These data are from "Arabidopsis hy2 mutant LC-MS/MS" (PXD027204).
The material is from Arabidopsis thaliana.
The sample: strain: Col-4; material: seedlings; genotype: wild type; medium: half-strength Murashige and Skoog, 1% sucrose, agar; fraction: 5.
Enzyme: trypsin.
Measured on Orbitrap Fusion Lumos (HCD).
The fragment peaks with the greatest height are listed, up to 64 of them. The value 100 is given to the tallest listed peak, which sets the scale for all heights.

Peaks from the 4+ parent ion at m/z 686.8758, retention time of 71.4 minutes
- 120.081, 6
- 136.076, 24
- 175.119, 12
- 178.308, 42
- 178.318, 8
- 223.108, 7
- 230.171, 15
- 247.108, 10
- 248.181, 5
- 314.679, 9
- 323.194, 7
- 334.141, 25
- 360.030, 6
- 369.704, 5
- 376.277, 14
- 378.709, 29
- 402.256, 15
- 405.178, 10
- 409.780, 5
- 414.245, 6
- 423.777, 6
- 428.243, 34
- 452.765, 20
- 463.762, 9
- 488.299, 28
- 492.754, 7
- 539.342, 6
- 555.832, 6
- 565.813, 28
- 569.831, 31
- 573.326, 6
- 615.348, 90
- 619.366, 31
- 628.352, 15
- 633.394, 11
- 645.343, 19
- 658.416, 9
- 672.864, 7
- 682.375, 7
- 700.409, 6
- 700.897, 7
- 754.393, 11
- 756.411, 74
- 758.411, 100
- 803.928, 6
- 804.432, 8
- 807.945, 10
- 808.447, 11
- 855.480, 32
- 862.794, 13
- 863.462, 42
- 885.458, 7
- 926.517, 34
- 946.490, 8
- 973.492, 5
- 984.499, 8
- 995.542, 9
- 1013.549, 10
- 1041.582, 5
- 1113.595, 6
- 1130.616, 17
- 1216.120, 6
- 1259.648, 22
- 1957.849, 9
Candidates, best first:
1) (+229.16)-K(+229.16)TSAEYVYDVPEGWK(+229.16)ER (99%)
Mods: a TMT 6/10/11-plex tag on the N-terminus, a TMT 6/10/11-plex tag on K1 and a TMT 6/10/11-plex tag on K15 | Chemical formula: C117[13C]12H197N26[15N]3O36 | Monoisotopic mass: 2743.4790 Da | Precursor mass error: -1.8 ppm | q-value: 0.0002
Peaks accounted for: y1 +R (175.12), y5 2+ (452.77), y7 +PE (1130.62), y7 2+ (565.81), y8 2+ +V (615.35), y9 2+ +D (672.86), y10 2+ +Y (754.39), y11 2+ +V (803.93), y12 2+ +Y (885.46), b4 2+ (423.78), b5 2+ +E (488.30), b6 2+ +Y (569.83), b7 2+ +V (619.37), b8 2+ +Y (700.90), b9 2+ +D (758.41), b10 2+ +V (807.95), y7-NH3 (1113.60), parent-H2O 4+ (682.38), immonium Y (136.08), cleaved tag (230.17), y11 2+ 13C (804.43), b10 2+ 13C (808.45)